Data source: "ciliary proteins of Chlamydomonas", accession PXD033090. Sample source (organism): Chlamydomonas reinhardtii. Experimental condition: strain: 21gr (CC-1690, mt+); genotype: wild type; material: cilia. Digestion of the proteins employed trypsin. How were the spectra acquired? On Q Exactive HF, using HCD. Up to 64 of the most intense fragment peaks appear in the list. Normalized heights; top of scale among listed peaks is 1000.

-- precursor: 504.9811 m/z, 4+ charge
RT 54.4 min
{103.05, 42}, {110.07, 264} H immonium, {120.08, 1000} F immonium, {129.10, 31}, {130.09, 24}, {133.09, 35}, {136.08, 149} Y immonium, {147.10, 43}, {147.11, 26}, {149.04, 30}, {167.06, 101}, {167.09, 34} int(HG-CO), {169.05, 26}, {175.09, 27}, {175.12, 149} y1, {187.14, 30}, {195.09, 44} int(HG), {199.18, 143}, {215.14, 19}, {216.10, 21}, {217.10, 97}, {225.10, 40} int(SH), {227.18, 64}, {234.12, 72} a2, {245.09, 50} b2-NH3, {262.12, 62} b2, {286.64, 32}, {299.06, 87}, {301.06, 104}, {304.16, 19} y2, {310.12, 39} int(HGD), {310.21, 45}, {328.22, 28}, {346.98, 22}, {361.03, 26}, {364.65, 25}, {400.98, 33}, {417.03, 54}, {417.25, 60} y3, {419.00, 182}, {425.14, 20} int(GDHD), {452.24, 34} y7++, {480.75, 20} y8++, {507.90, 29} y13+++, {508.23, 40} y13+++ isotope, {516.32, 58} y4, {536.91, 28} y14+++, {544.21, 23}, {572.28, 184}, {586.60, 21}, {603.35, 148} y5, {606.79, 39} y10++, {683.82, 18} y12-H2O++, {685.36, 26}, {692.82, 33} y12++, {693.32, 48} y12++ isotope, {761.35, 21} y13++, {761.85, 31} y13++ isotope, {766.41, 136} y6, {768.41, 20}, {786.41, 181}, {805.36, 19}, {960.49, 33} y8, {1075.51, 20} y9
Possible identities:
  FNFSHGDHDGHYSVLER | firm
Molecular formula: C89H121N27O28 | Calculated mass: 2015.8874 Da | Precursor mass error: +3.9 ppm | Backbone bonds with an ion: 14 of 16 | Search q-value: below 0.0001 | Taxon: Chlamydomonas reinhardtii